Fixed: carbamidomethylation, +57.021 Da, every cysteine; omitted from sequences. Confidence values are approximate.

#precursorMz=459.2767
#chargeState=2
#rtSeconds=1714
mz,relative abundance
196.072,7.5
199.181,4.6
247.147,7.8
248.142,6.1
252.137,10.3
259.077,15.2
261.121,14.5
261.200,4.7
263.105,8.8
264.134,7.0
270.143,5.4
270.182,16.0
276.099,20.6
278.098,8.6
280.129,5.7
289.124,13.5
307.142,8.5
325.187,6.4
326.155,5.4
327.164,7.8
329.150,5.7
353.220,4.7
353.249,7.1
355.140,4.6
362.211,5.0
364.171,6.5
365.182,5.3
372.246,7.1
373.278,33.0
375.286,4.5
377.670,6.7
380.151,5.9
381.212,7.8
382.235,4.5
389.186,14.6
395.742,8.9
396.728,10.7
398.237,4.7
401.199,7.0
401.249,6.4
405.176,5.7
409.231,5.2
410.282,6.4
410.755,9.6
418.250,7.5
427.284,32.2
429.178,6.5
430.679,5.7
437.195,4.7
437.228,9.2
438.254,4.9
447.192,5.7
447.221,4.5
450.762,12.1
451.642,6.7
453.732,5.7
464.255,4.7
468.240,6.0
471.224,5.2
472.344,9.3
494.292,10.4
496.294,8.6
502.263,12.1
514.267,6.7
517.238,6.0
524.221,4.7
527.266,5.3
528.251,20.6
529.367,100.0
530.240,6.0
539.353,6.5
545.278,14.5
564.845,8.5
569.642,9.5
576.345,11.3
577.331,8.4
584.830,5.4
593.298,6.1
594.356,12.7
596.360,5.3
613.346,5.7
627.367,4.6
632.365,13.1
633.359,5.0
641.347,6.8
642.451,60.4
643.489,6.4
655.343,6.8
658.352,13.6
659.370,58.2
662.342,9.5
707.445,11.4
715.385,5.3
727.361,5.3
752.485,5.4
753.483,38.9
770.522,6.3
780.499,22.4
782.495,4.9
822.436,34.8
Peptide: M[Oxidation]QLGVLLK (confidence 0.99)
PTMs: oxidation on M1; Theoretical neutral mass: 916.5416 Da; Share of listed intensity explained: 39%; Bond coverage: 6 of 7; Order not fixed by the main ion series: L7-K8
Peaks accounted for:
* 373.278 = y3 +LLK
* 472.344 = y4 +V
* 529.367 = y5 +G
* 642.451 = y6 +L
* 770.522 = y7 +Q
* 276.099 = b2 +M[Oxidation]Q
* 389.186 = b3 +L
* 545.278 = b5 +GV
* 658.352 = b6 +L
* 753.483 = y7-NH3
* 259.077 = b2-NH3
* 325.187 = b3-CH4SO
* 429.178 = b4-NH3
* 527.266 = b5-H2O
* 528.251 = b5-NH3
* 594.356 = b6-CH4SO
* 707.445 = b7-CH4SO
* 450.762 = prec-NH3^2
* 270.182 = internal LGV
* 398.237 = internal QLGV

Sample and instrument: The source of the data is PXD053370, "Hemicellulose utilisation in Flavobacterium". The sample was sourced from Flavobacterium sp. F52. Cleaved with trypsin. MS used: Orbitrap Fusion.